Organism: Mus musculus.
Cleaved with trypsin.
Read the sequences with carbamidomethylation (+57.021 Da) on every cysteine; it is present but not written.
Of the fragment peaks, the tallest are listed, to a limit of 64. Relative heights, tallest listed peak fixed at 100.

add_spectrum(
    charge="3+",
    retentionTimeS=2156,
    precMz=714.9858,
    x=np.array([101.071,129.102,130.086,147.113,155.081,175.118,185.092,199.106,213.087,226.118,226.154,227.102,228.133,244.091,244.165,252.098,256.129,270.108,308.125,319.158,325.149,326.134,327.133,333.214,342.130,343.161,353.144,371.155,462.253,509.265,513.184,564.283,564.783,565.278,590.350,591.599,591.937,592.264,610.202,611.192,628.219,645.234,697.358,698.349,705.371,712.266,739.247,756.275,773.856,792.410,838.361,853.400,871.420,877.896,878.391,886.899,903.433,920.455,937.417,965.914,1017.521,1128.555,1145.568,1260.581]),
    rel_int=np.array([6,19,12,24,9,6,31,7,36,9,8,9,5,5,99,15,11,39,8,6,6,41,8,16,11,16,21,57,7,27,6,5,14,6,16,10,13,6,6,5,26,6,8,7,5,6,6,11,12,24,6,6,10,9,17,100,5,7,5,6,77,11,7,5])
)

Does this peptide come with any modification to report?
Yes, the peptide carries deamidation on N7.

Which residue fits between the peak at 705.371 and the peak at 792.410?
Here the gap is 87.039, a match for serine (S) with its residue mass of 87.032.

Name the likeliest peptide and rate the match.
1. DPGTPEN[Deamidated]GNDQPQSDKESVK, probability 0.90
2. DPGTPENGN[Deamidated]DQPQSDKESVK, probability 0.05

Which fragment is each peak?
147.11: y1
333.21: y3
462.25: y4
590.35: y5
705.37: y6
792.41: y7
920.46: y8
1017.52: y9
509.27: y9^2+
1145.57: y10
773.86: y14^2+
838.36: y15^2+
886.90: y16^2+
937.42: y17^2+
213.09: b2
270.11: b3
371.16: b4
712.27: b7
129.10: y1-H2O
130.09: y1-NH3
903.43: y8-NH3
1128.56: y10-NH3
564.28: y10-H2O^2+
564.78: y10-NH3^2+
877.90: y16-H2O^2+
878.39: y16-NH3^2+
252.10: b3-H2O
353.14: b4-H2O
185.09: a2
343.16: a4
155.08: PG internal
199.11: TP internal
226.12: QP internal
227.10: PE internal
244.09: DQ internal
256.13: PGT internal
342.13: PEN[Deamidated] internal
628.22: PEN[Deamidated]GND internal
101.07: imm. Q

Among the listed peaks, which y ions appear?
y1, y3, y4, y5, y6, y7, y8, y9, y10, y14, y15, y16 and y17.

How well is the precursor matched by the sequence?
theoretical_mz=714.9856; error=+0.3 ppm.